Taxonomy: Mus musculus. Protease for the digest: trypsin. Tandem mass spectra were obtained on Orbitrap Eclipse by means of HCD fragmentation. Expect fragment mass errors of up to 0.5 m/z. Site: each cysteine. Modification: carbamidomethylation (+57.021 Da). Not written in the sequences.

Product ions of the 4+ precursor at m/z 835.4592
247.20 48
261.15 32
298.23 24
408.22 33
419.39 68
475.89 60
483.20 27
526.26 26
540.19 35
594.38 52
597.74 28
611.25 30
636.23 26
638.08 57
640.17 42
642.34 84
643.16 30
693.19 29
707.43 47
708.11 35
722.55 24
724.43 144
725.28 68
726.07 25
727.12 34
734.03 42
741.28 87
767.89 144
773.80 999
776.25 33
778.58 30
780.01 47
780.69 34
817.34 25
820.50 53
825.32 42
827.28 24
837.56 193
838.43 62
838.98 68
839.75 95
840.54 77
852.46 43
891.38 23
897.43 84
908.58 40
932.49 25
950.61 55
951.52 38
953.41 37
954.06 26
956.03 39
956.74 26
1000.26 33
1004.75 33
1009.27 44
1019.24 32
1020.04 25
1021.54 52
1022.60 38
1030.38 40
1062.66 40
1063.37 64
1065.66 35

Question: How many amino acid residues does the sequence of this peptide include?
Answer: Number of residues: 31.

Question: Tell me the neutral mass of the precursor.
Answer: 3337.808 Da, obtained as 4 × (m/z − 1.00728).

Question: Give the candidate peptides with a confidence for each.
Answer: GPVTNAAIILAPPSMLNPEFRPSLPLPHFNK
Match confidence: very strong

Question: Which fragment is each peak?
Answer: 261.15 -> y2, 408.22 -> y3, 642.34 -> y5, 852.46 -> y7, 839.75 -> y14^2, 897.43 -> y15^2, 1019.24 -> y17^2, 741.28 -> y19^3, 611.25 -> b7, 724.43 -> b8, 837.56 -> b9, 950.61 -> b10, 1021.54 -> b11, 820.50 -> b9-NH3, 767.89 -> y20-NH3^3 or y20-H2O^3, 773.80 -> b16^2 or y20^3, 643.16 -> y5 isotope, 725.28 -> b8 isotope, 838.43 -> b9 isotope, 951.52 -> b10 isotope, 1022.60 -> b11 isotope

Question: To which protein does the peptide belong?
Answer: WD repeat-containing protein 18 (Wdr18, Q4VBE8), residues 311 to 341.

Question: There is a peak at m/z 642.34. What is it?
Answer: The m/z 642.34 peak is y5, meaning the last 5 residues (PHFNK), charge 1+.